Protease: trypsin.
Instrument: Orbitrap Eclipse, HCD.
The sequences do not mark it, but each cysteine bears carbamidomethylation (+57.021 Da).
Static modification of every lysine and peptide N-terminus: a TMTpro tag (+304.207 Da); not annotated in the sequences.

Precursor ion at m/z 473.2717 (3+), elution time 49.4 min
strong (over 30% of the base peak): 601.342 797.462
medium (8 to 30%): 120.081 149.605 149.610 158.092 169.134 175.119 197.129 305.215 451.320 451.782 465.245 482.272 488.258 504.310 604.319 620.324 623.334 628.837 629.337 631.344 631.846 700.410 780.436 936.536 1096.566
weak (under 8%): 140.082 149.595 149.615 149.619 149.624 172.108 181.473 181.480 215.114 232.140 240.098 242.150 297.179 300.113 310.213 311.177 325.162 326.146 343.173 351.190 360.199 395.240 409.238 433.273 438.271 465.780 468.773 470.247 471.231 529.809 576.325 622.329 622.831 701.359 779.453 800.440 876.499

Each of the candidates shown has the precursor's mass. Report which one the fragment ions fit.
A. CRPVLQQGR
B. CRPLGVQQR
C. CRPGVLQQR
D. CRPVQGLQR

A, sequence CRPVLQQGR.

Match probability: 99%
Assigned peaks: {"y1": 175.119, "y2": 232.140, "y3": 360.199, "y4": 488.258, "y5": 601.342, "y6": 700.410, "y7": 797.462, "b1": 465.245, "b2++": 311.177, "b4++": 409.238, "b5++": 465.780, "b6++": 529.809, "y1-NH3": 158.092, "y2-NH3": 215.114, "y3-NH3": 343.173, "y4-H2O": 470.247, "y4-NH3": 471.231, "y7-NH3": 780.436, "y8-NH3": 936.536, "y8-NH3++": 468.773, "b2-NH3": 604.319, "b3-NH3++": 351.190, "b4-NH3": 800.440, "PV-CO internal": 169.134, "PV internal": 197.129, "LQ internal": 242.150, "PVL internal": 310.213, "PVLQ internal": 438.271, "cleaved tag": 305.215}